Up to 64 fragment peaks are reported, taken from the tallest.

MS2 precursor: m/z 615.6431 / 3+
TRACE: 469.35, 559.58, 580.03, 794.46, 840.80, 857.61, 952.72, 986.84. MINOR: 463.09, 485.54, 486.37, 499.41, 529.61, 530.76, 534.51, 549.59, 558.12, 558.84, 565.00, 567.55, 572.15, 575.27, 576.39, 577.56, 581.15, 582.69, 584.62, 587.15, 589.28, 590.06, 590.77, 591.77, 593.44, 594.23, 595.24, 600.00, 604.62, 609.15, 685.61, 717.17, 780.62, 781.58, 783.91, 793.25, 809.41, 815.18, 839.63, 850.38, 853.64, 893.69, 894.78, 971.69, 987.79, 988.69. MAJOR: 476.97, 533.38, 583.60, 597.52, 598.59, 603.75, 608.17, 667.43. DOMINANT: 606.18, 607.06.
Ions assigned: 476.97 b9^2, 533.38 b10^2, 590.06 b11^2, 667.43 y6
Best match: ISGSHENQVLITM(ox)TGNK [fairly confident, 90%]
PTMs: oxidation on M13 | Calculated monoisotopic mass: 1843.9098 Da | Cleavages seen: 3 of 16 | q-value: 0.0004

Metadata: Sample organism: Selaginella moellendorffii. Recorded for this sample: run type: fraction series; material: green tissue; extract: native protein extract, size exclusion chromatography; fraction: SEC fraction 05. Proteins were digested with trypsin. Run on Orbitrap Fusion Lumos. Fragment masses are of low resolution, good to about 0.5 m/z.